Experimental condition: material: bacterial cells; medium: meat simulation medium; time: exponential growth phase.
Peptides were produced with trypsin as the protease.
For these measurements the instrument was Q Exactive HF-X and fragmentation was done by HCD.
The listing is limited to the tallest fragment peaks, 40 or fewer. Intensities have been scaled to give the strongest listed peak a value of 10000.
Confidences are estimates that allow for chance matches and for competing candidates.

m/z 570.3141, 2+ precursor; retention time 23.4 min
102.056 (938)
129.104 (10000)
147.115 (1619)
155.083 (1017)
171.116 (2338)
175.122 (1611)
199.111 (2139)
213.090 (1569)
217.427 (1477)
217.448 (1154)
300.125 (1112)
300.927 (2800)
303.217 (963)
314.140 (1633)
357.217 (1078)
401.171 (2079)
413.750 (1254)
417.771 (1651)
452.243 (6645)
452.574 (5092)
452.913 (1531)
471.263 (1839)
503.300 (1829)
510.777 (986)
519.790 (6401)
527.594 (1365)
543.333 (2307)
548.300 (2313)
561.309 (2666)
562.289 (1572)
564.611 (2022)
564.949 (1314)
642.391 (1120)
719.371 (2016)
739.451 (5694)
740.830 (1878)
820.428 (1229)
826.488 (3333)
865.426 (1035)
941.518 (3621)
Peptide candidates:
#1 TPDSPVGPNKK: 99%
Modifications: none
Chemical formula: C49H82N14O17
Precursor mass error: +13.5 ppm
Intensity explained: 56%
Cleavages seen: 7 of 10
Source protein: Capsular polysaccharide biosynthesis protein CpsC (KIJ12_08765, A0A9Q3SYL5)
Protein positions: 204-214
Protein's organism: Leuconostoc gasicomitatum
Measured neutral mass: 1138.614 Da
Identified fragments:
* 129.104 = y1-H2O
* 147.115 = y1
* 155.083 = int. GP
* 171.116 = a2
* 199.111 = b2
* 213.090 = int. PD
* 300.125 = int. PDS
* 314.140 = b3
* 401.171 = b4
* 413.750 = y8 2+
* 471.263 = y9 2+
* 510.777 = y10-H2O 2+
* 519.790 = y10 2+
* 543.333 = y5
* 561.309 = parent-H2O 2+
* 739.451 = y7
* 826.488 = y8
* 865.426 = b9
* 941.518 = y9